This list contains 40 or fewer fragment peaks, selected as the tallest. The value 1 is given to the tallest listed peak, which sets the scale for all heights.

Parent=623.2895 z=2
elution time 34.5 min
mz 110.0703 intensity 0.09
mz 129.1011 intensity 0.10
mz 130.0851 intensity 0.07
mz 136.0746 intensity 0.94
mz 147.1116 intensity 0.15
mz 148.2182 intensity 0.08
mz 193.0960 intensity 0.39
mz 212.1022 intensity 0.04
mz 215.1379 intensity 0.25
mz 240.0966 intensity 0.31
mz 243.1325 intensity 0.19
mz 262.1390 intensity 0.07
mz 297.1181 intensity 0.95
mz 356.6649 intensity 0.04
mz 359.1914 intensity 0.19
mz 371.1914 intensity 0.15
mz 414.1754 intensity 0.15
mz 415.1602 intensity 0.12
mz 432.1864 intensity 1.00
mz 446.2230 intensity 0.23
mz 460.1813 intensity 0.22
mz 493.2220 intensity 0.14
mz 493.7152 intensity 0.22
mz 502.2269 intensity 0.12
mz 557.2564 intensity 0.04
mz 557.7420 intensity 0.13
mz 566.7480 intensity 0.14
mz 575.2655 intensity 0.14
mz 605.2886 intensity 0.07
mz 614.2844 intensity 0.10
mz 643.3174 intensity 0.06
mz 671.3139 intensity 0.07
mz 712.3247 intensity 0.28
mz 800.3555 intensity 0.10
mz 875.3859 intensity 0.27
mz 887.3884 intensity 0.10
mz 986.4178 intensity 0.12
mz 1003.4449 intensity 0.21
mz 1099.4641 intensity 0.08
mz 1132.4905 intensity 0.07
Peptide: LEQYHESPDK
Chance of being right: 99%
Modified residues: none | Calculated monoisotopic mass: 1244.5673 Da | Precursor mass error: -2.3 ppm | Bonds covered: 9 of 9 | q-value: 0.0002 | Termini: one end was not made by the enzyme
Marked peaks: imm H (110.0703) | y1-H2O (129.1011) | y1-NH3 (130.0851) | imm Y (136.0746) | y1 (147.1116) | a2 (215.1379) | b2 (243.1325) | y2 (262.1390) | y6²⁺ (356.6649) | y3 (359.1914) | b3 (371.1914) | y4 (446.2230) | y8-H2O²⁺ (493.2220) | y8-NH3²⁺ (493.7152) | y8²⁺ (502.2269) | y5-H2O (557.2564) | y9-H2O²⁺ (557.7420) | y9²⁺ (566.7480) | y5 (575.2655) | parent-H2O²⁺ (614.2844) | a5 (643.3174) | b5 (671.3139) | y6 (712.3247) | b6 (800.3555) | y7 (875.3859) | b7 (887.3884) | y8-NH3 (986.4178) | y8 (1003.4449) | b9 (1099.4641) | y9 (1132.4905)

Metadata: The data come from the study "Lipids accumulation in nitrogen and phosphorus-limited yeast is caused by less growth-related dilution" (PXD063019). Species in the dataset: Yarrowia lipolytica and Rhodotorula toruloides. Enzymatic digestion was performed using trypsin. Fragmentation method: HCD.